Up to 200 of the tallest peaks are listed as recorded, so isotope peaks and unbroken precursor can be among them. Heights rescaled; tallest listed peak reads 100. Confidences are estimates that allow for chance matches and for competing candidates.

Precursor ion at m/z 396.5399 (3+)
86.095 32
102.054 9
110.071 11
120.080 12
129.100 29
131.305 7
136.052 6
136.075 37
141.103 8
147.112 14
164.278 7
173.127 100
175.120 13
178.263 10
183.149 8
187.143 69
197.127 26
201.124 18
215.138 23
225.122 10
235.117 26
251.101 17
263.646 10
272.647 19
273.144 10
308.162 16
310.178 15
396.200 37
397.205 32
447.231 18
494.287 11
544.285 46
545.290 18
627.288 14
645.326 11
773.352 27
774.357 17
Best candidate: SLTLNDPHYK
Estimated confidence: 0.99
Modifications: none
Molecular formula: C53H82N14O17
Explained intensity: 71%
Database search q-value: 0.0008
Order not shown by the fragments: S1-L2, T3-L4, N5-D6
Labelled peaks:
Imm-L/I: 86.095
Imm-H: 110.071
y1-H2O: 129.100
Imm-Y: 136.075
y1: 147.112
a2: 173.127
int. LT-CO: 187.143
int. LT-H2O: 197.127
b2: 201.124
int. LT: 215.138
int. PH: 235.117
y4 2+: 272.647
y2: 310.178
y3: 447.231
y4: 544.285
y4 M+1: 545.290
b6-NH3: 627.288
y6: 773.352
y6 M+1: 774.357

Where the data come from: Recorded for this sample: organism: Saccharomyces cerevisiae. Proteins were cut into peptides with trypsin. Spectra were acquired by HCD fragmentation.